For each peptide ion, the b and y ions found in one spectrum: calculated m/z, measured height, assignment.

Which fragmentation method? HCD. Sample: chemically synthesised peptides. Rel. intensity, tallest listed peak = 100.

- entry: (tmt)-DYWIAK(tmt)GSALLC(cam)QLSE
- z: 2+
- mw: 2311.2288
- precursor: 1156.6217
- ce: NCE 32
m/z (Th)	rel_int	annotation
148.060	1.0	y1+
235.092	5.0	y2+
345.197	27.0	b1+
348.177	1.0	y3+
476.235	4.0	y4+
508.260	17.0	b2+
636.266	9.0	y5+
690.390	14.0	b8++
694.340	25.0	b3+
725.908	36.0	b9++
749.350	3.0	y6+
782.450	71.0	b10++
807.424	26.0	b4+
838.992	64.0	b11++
862.434	1.0	y7+
878.461	14.0	b5+
919.008	53.0	b12++
983.037	100.0	b13++
1039.579	63.0	b14++
1083.095	27.0	b15++
1235.719	11.0	b6+
1292.740	3.0	b7+
1379.772	4.0	b8+
1434.782	4.0	y11+
1450.809	6.0	b9+
1505.819	6.0	y12+
1563.894	6.0	b10+
1618.904	2.0	y13+
1676.978	4.0	b11+
1804.983	1.0	y14+

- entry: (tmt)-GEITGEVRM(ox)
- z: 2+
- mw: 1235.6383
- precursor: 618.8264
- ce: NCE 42
m/z (Th)	rel_int	annotation
166.053	8.0	y1+
287.192	15.0	b1+
416.234	60.0	b2+
421.223	9.0	y3+
529.318	41.0	b3+
536.303	15.0	b8++
630.366	32.0	b4+
687.387	50.0	b5+
816.430	100.0	b6+
915.498	23.0	b7+

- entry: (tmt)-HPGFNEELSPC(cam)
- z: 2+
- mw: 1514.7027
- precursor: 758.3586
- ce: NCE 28
m/z (Th)	rel_int	annotation
179.048	10.0	y1+
276.101	100.0	y2+
363.133	18.0	y3+
367.229	13.0	b1+
391.711	1.0	b5++
456.232	6.0	b6++
520.754	24.0	b7++
577.296	12.0	b8++
620.812	12.0	b9++
668.372	2.0	b4+
669.338	2.0	b10++
782.415	2.0	b5+
911.457	3.0	b6+
1040.500	7.0	b7+
1149.488	1.0	y10+
1153.584	13.0	b8+
1240.616	29.0	b9+

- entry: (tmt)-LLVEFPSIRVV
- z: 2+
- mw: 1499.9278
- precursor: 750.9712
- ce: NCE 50
m/z (Th)	rel_int	annotation
217.155	4.0	y2+
343.254	100.0	b1+
373.256	7.0	y3+
409.250	4.0	y7++
456.338	77.0	b2+
486.340	5.0	y4+
555.407	47.0	b3+
573.372	2.0	y5+
670.425	10.0	y6+
684.449	72.0	b4+
817.493	11.0	y7+
831.518	16.0	b5+
946.536	4.0	y8+
1015.603	2.0	b7+
1045.604	2.0	y9+
1158.688	3.0	y10+

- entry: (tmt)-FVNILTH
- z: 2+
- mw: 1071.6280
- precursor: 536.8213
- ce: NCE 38
m/z (Th)	rel_int	annotation
156.077	100.0	y1+
257.124	34.0	y2+
370.208	3.0	y3+
377.239	15.0	b1+
476.307	15.0	b2+
590.350	70.0	b3+
703.434	45.0	b4+
816.518	18.0	b5+
917.566	5.0	b6+

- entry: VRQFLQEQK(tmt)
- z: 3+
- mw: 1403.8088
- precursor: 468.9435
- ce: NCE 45
m/z (Th)	rel_int	annotation
192.621	3.0	b3++
256.177	40.0	b2+
266.156	1.0	b4++
376.276	100.0	y1+
384.235	48.0	b3+
504.334	43.0	y2+
515.277	2.0	b8++
531.304	59.0	b4+
633.377	16.0	y3+
644.388	16.0	b5+
772.446	5.0	b6+

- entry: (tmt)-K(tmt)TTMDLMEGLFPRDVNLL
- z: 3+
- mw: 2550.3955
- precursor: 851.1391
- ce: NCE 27
m/z (Th)	rel_int	annotation
245.186	6.0	y2+
460.786	12.0	b4++
518.299	97.6	b5++
574.841	39.8	b6++
640.361	65.1	b7++
704.883	100.0	b8++
733.393	42.2	b9++
789.935	96.4	b10++
826.478	65.1	y7+
863.470	67.5	b11++
973.547	34.9	y8+
1086.631	9.6	y9+
1097.094	21.7	b15++
1143.652	33.7	y10+
1154.116	25.3	b16++
1272.695	16.9	y11+
1403.735	9.6	y12+
1516.819	10.8	y13+

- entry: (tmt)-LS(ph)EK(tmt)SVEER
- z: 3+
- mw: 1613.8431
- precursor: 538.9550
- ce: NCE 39
m/z (Th)	rel_int	annotation
175.119	73.0	y1+
304.162	100.0	y2+
343.254	17.0	b1+
433.204	5.0	y3+
488.785	17.0	y6++
498.780	7.0	b4++
532.273	4.0	y4+
553.306	18.0	y7++
591.830	2.0	b6++
619.305	10.0	y5+
656.352	10.0	b7++
720.873	4.0	b8++

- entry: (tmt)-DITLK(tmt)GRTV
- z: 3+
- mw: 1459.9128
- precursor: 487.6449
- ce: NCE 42
m/z (Th)	rel_int	annotation
118.086	9.0	y1+
219.134	24.0	y2+
345.197	100.0	b1+
375.235	5.0	y3+
395.261	3.0	y5++
432.257	14.0	y4+
451.803	9.0	y6++
458.281	52.0	b2+
502.327	14.0	y7++
515.339	60.0	b5++
543.850	30.0	b6++
558.869	60.0	y8++
559.329	53.0	b3+
672.413	15.0	b4+
789.514	2.0	y5+
902.598	4.0	y6+
1003.646	4.0	y7+

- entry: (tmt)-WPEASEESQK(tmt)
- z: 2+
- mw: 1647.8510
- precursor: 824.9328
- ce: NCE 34
m/z (Th)	rel_int	annotation
376.276	40.0	y1+
416.250	100.0	b1+
504.334	28.0	y2+
513.302	2.0	b2+
591.366	17.0	y3+
617.312	14.0	y9++
642.345	10.0	b3+
713.382	6.0	b4+
720.409	10.0	y4+
800.414	3.0	b5+
849.452	7.0	y5+
929.457	3.0	b6+
936.484	11.0	y6+
1007.521	11.0	y7+
1058.499	4.0	b7+
1136.563	3.0	y8+
1233.616	48.0	y9+

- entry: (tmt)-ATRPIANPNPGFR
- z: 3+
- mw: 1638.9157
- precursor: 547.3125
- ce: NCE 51
m/z (Th)	rel_int	annotation
175.119	100.0	y1+
238.634	3.1	y4++
279.682	12.5	b3++
301.207	59.4	b1+
322.187	9.4	y2+
328.208	4.7	b4++
379.209	14.1	y3+
384.750	9.4	b5++
402.255	39.1	b2+
420.269	20.3	b6++
476.262	79.7	y4+
477.290	79.7	b7++
525.817	14.1	b8++
558.356	6.2	b3+
582.838	14.1	b9++
590.305	15.6	y5+
655.409	4.7	b4+
687.357	37.5	y6+
801.400	7.8	y7+
839.530	4.7	b6+
872.437	12.5	y8+
953.573	10.9	b7+
985.521	3.1	y9+
1082.574	12.5	y10+
1164.669	3.1	b9+

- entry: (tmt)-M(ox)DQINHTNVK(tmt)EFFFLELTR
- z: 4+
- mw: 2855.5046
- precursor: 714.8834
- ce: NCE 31
m/z (Th)	rel_int	annotation
175.119	10.5	y1+
389.251	10.5	y3+
492.233	15.8	b2+
492.742	26.3	b6++
518.293	10.5	y4+
543.266	21.1	b7++
552.636	10.5	b10+++
595.650	15.8	b11+++
600.287	5.3	b8++
620.291	26.3	b3+
631.377	10.5	y5+
644.673	10.5	b12+++
670.705	26.3	y14+++
693.696	10.5	b13+++
708.719	10.5	y15+++
733.375	21.1	b4+
742.719	10.5	b14+++
778.446	21.1	y6+
779.945	26.3	y10++
789.100	10.5	y17+++
823.428	10.5	b16+++
829.479	15.8	y11++
847.418	36.8	b5+
886.501	84.2	y12++
894.805	5.3	b18+++
925.514	15.8	y7+
937.025	100.0	y13++
1005.554	31.6	y14++
1062.576	21.1	y15++
1072.583	10.5	y8+
1201.625	10.5	y9+

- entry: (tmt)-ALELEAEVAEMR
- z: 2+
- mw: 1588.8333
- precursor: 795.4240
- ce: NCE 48
m/z (Th)	rel_int	annotation
175.119	83.0	y1+
301.207	100.0	b1+
306.159	88.0	y2+
414.291	46.0	b2+
435.202	6.0	y3+
506.239	7.0	y4+
543.334	93.0	b3+
605.308	18.0	y5+
656.418	43.0	b4+
734.350	3.0	y6+
785.461	56.0	b5+
805.387	13.0	y7+
856.498	26.0	b6+
934.430	4.0	y8+
985.540	18.0	b7+
1047.514	6.0	y9+
1084.609	1.0	b8+
1176.557	2.0	y10+
1289.641	2.0	y11+

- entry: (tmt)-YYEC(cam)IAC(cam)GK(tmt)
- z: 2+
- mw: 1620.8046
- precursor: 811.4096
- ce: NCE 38
m/z (Th)	rel_int	annotation
376.276	36.0	y1+
393.234	100.0	b1+
433.297	58.0	y2+
556.297	42.0	b2+
593.328	69.0	y3+
664.365	85.0	y4+
685.339	56.0	b3+
777.449	29.0	y5+
845.370	79.0	b4+
937.480	36.0	y6+
958.454	33.0	b5+
1029.491	27.0	b6+
1066.522	24.0	y7+
1189.522	6.0	b7+
1229.586	26.0	y8+